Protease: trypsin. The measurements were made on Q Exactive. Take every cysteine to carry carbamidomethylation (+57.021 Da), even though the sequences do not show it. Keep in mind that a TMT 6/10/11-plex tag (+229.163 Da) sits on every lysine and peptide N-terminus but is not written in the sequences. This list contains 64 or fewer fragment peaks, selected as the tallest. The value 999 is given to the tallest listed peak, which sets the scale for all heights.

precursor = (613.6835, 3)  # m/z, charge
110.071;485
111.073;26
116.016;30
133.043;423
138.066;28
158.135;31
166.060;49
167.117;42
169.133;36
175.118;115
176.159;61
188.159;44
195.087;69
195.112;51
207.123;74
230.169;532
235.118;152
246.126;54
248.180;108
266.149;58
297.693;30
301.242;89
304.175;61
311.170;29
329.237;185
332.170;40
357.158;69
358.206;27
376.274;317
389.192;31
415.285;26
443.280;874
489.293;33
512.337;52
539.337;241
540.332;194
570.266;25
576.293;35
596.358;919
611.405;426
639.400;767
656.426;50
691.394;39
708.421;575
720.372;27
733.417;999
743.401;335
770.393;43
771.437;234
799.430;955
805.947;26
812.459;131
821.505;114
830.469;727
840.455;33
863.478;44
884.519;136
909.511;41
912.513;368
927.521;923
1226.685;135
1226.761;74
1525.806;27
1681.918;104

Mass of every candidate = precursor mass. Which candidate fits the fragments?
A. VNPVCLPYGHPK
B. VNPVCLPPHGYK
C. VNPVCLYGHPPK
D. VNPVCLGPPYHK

Result: B, VNPVCLPPHGYK. Matches among the b and y ions: 9 for A, 12 for B, 8 for C and 8 for D.

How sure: near certain
Annotated peaks: Imm-H (110.071); Imm-C(cam) (133.043); internal-PP-CO (167.117); internal-HG (195.087); internal-PP (195.112); internal-PH-CO (207.123); whole tag (230.169); internal-PH (235.118); a1 (301.242); internal-NPV (311.170); b1 (329.237); internal-PPH (332.170); internal-PVC (357.158); y1 (376.274); internal-PPHG (389.192); a2 (415.285); b2 (443.280); a3 (512.337); y2 (539.337); b3 (540.332); y3 (596.358); a4 (611.405); b4 (639.400); y4 (733.417); a5 (771.437); b5 (799.430); y5 (830.469); a6 (884.519); b6 (912.513); y6 (927.521)